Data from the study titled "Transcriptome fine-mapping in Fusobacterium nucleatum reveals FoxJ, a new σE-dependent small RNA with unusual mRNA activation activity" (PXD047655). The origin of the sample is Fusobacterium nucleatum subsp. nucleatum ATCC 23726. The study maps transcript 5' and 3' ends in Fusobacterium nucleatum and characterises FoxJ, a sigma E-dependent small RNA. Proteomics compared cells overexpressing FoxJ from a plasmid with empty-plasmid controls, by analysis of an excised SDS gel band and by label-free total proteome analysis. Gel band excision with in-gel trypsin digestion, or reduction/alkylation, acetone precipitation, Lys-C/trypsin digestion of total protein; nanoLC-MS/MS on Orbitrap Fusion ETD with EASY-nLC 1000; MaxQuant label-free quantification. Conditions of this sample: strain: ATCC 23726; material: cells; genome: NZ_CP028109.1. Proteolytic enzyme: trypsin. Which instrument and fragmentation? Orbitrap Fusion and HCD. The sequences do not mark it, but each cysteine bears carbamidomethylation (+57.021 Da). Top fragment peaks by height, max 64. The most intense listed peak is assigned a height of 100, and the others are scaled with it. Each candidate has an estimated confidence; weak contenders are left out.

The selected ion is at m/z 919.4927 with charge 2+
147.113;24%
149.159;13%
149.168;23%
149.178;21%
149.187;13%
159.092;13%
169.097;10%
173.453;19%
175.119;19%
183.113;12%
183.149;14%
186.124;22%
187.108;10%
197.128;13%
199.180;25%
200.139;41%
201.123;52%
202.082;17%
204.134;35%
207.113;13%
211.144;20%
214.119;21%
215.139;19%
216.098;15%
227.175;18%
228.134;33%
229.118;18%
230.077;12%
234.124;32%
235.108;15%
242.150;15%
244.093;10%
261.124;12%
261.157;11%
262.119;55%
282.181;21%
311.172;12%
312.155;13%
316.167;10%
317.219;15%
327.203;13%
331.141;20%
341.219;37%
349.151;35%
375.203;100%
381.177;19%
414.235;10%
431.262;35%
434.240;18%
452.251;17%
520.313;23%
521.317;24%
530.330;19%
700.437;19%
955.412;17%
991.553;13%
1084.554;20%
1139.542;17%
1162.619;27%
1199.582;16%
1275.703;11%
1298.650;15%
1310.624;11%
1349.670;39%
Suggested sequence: FSNITLGNGSFGLVNIGK
P(correct): 99%
Molecular formula: C83H132N22O25 | Calculated monoisotopic mass: 1836.9734 Da | Matched intensity: 25% | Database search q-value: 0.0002 | From protein: Autotransporter beta-domain protein (HMPREF0397_0488, D5RBA3) | Location: 1321-1338 | Species: Fusobacterium nucleatum | Precursor neutral mass: 1836.971 Da | Order taken from the database: F1-S2, I4-T5, G7-N8, G9-F11, G12-L13
Assigned peaks: y1 = 147.113 | y2-H2O = 186.124 | y2-NH3 = 187.108 | y2 = 204.134 | a2 = 207.113 | b2 = 235.108 | y3 = 317.219 | internal LVN = 327.203 | b3-H2O = 331.141 | b3 = 349.151 | y4-NH3 = 414.235 | y4 = 431.262 | y5 = 530.330 | y7 = 700.437 | y10 = 991.553 | y12 = 1162.619 | y13 = 1275.703